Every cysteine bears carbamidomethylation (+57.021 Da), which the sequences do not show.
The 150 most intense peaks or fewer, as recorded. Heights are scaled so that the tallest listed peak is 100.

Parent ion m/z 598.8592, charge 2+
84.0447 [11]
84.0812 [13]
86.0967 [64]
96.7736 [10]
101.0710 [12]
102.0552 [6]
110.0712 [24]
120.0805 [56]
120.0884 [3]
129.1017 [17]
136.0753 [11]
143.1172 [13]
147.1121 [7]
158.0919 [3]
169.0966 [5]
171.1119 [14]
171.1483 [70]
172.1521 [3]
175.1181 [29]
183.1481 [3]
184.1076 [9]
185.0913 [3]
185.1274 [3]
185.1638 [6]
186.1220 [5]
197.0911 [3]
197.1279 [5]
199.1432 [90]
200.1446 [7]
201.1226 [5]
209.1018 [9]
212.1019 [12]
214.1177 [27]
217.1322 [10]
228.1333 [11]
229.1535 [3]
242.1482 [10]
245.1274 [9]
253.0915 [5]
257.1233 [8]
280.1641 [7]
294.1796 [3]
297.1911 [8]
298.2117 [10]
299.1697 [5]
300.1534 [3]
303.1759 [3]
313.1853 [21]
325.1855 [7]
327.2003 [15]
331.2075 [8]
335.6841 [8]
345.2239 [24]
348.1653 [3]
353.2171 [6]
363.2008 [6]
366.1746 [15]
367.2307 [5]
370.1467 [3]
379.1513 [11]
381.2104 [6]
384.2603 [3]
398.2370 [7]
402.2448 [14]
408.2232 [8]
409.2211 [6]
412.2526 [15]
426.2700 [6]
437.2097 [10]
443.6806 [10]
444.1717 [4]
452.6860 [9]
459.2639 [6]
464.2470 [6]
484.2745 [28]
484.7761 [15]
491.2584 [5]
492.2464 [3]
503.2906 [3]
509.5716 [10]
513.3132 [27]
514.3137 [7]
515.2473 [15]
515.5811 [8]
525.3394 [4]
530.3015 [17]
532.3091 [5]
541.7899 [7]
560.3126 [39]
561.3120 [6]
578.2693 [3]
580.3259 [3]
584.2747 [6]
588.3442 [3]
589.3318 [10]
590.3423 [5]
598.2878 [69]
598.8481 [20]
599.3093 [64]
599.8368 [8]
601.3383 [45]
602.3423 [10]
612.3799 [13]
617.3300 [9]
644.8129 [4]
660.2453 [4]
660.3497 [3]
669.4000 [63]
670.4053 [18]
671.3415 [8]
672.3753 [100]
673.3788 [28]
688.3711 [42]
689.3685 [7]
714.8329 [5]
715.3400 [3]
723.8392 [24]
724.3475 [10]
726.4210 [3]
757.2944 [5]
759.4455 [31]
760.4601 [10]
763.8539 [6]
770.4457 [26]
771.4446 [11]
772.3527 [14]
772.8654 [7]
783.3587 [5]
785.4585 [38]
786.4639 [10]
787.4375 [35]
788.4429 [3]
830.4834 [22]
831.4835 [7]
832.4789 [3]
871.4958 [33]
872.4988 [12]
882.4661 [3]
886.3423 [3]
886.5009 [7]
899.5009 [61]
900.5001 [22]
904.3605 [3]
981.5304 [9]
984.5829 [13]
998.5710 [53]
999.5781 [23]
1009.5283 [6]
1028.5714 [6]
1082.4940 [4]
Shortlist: {"VVVNLAAQAGVR": "near certain, 99%"}
Modifications: none
Mass error: +0.1 ppm
Explained intensity: 38%
Bonds covered: 9 of 11
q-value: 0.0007
Order not fixed by the main ion series: G10-V11
Ion assignments:
m/z 84.04: imm. Q-NH3
m/z 86.10: imm. L/I
m/z 101.07: imm. Q
m/z 158.09: y1-NH3
m/z 171.15: a2
m/z 172.15: a2 iso1
m/z 175.12: y1
m/z 199.14: b2
m/z 200.14: b2 iso1
m/z 228.13: int. AGV
m/z 257.12: int. QAG
m/z 298.21: b3
m/z 299.17: int. NLA
m/z 313.19: int. VVN
m/z 327.20: int. VNL
m/z 331.21: y3
m/z 384.26: a4
m/z 398.24: int. VNLA
m/z 402.24: y4
m/z 412.25: b4
m/z 426.27: int. VVNL
m/z 525.34: b5
m/z 530.30: y5
m/z 590.34: p-NH3++
m/z 601.34: y6
m/z 602.34: y6 iso1
m/z 672.38: y7
m/z 673.38: y7 iso1
m/z 785.46: y8
m/z 786.46: y8 iso1
m/z 899.50: y9
m/z 900.50: y9 iso1
m/z 998.57: y10
m/z 999.58: y10 iso1

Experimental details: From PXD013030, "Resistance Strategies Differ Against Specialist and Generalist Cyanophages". Conditions of this sample: organism: Synechococcus; treatment: cyanophage infection. The sample was digested using trypsin. The fragmentation method was HCD, and the measurements were made on Q Exactive.